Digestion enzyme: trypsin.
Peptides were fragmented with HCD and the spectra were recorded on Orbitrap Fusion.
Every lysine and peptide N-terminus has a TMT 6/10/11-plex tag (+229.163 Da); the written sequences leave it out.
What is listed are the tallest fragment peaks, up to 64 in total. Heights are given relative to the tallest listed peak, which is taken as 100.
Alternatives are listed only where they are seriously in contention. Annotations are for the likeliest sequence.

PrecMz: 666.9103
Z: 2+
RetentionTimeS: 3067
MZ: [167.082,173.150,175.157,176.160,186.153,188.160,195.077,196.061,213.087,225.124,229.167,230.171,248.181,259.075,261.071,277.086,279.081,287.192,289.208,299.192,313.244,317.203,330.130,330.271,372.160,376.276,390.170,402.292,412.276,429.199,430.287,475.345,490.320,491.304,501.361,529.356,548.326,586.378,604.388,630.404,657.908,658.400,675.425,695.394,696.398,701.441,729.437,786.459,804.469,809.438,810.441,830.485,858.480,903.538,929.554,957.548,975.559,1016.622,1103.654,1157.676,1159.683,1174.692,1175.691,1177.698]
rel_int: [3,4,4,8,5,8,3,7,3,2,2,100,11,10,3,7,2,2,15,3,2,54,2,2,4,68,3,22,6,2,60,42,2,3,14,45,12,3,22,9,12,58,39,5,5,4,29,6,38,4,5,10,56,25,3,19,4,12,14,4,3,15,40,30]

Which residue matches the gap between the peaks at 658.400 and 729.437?
Here the gap is 71.037, a match for alanine (A) with its residue mass of 71.037.

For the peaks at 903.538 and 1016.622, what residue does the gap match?
A gap of 113.084 fits leucine or isoleucine (L/I), residue mass 113.084.

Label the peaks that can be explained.
230.171  intact tag
289.208  a1
317.203  b1
330.130  int. EAE
376.276  y1
402.292  a2
412.276  b2-H2O
429.199  int. VEAE
430.287  b2
475.345  y2
501.361  a3
529.356  b3
586.378  y3-H2O
604.388  y3
630.404  a4
657.908  prec-H2O++
658.400  b4
675.425  y4
701.441  a5
729.437  b5
786.459  y5-H2O
804.469  y5
830.485  a6
858.480  b6
903.538  y6
929.554  a7
957.548  b7
1016.622  y7

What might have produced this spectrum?
SLVEAEVK (prob. 99%)

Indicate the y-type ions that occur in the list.
y1, y2, y3, y4, y5, y6 and y7.

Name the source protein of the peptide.
Bifunctional glutamate/proline--tRNA ligase (GluProRS, P28668), residues 995 to 1002; number of other genes with the same peptide: 1.

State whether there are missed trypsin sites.
Missed cleavages: none.